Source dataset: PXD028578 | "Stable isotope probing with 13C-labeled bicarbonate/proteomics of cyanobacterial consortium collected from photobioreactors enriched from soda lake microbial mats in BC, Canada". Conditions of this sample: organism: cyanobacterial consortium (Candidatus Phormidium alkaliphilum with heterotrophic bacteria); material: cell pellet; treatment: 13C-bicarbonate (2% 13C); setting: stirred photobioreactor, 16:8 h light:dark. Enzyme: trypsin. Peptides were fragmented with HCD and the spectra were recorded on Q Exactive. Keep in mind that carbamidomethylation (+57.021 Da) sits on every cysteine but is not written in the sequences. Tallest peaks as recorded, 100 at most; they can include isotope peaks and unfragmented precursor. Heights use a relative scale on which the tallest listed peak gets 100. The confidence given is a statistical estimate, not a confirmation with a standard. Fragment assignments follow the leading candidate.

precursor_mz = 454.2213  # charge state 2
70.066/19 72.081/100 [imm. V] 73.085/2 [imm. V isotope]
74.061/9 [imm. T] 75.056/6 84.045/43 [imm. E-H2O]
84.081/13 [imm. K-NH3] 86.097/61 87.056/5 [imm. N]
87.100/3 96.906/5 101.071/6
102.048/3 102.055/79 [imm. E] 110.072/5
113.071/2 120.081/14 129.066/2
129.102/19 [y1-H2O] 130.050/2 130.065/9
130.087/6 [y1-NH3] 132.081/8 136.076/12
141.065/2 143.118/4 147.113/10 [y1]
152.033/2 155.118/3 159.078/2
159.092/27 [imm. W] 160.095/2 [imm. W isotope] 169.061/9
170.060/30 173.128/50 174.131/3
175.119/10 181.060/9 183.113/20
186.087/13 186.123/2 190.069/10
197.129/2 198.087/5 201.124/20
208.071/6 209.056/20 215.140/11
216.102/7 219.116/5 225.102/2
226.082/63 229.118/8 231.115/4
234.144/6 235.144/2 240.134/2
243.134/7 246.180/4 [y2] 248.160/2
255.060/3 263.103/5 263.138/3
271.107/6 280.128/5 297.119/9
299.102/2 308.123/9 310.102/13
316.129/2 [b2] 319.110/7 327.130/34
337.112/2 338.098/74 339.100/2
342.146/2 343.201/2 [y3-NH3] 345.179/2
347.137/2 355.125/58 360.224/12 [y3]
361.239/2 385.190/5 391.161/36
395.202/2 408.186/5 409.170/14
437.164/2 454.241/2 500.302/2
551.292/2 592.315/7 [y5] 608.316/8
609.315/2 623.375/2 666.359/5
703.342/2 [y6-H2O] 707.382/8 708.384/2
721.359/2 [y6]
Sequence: WETMNVK, fairly high
Precursor mass error: +1.2 ppm | Share of listed intensity explained: 29% | Cleavages seen: 5 of 6 | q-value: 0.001 | Precursor neutral mass: 906.428 Da | Order not fixed by the main ion series: T3-M4